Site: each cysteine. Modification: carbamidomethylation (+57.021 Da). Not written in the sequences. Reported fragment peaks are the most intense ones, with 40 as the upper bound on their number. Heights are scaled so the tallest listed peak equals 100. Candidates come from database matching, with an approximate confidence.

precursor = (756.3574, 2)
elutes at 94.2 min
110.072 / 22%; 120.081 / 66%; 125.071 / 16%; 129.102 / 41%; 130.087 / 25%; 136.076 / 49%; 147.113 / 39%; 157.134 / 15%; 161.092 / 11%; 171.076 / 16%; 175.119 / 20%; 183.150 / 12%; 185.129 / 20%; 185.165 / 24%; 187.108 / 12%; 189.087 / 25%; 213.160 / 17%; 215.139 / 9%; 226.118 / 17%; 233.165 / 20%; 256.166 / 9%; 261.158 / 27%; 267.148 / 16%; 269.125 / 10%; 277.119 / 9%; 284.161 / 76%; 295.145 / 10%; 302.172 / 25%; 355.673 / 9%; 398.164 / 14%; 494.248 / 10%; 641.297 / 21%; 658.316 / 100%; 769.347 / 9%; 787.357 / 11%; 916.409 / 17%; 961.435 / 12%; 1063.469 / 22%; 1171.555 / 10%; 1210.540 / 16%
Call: STIFFEEPGNENK
ID confidence: 99%
Modified residues: none
Theoretical neutral mass: 1510.6940 Da
Mass error: +4.1 ppm
Intensity explained: 68%
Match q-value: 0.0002
Fragment assignments:
658.316: y6
284.161: b3-H2O
120.081: immonium F
129.102: y1-H2O
147.113: y1
261.158: y2
130.087: y1-NH3
189.087: b2
302.172: b3
1063.469: y9
641.297: y6-NH3
916.409: y8
171.076: b2-H2O
267.148: internal FF-CO
1210.540: y10
398.164: internal EPGN
161.092: a2
787.357: y7
269.125: internal PGN
295.145: internal FF
277.119: internal FE
215.139: internal TI
769.347: y7-H2O

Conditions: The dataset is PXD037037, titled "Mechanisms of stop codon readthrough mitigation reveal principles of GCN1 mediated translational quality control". Species listed for the study: Caenorhabditis elegans and Homo sapiens. Proteins were digested with trypsin. Fragmentation: HCD; instrument: Q Exactive HF.